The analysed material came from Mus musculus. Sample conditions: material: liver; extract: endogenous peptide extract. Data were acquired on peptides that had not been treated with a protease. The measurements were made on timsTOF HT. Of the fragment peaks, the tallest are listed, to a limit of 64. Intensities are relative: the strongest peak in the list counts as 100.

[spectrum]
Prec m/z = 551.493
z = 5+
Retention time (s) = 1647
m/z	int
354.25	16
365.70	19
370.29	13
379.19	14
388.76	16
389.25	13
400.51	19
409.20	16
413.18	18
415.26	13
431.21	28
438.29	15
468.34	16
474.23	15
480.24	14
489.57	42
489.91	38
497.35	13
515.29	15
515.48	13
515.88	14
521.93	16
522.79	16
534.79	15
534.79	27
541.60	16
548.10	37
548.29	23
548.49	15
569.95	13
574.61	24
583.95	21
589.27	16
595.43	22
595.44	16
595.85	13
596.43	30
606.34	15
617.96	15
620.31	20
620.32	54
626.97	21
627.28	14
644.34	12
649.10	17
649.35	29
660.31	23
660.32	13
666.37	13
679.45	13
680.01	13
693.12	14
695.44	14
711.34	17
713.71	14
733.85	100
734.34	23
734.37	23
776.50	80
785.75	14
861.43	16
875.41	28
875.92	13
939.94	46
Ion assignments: 733.85 b13++; 776.50 y6; 620.32 b6; 939.94 b16++; 489.57 b13+++; 875.41 b15++; 660.31 b12++; 595.43 PKKLK internal; 626.97 b16+++; 583.95 b15+++; 413.18 PWE internal; 521.93 b14+++; 388.76 y6++; 438.29 y7++; 379.19 b7++; 679.45 y5; 595.85 y9++; 666.37 y16+++
Peptide call: RTAAYGHFGRDSFPWEVPKKLKY, highly likely
PTMs: none | Theoretical neutral mass: 2752.4238 Da | Matched intensity: 40% | Cleavages seen: 9 of 22 | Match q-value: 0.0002 | Protein: S-adenosylmethionine synthase isoform type-2 (Mat2a, Q3THS6) | Protein's organism: Mus musculus | Observed mass: 2752.429 Da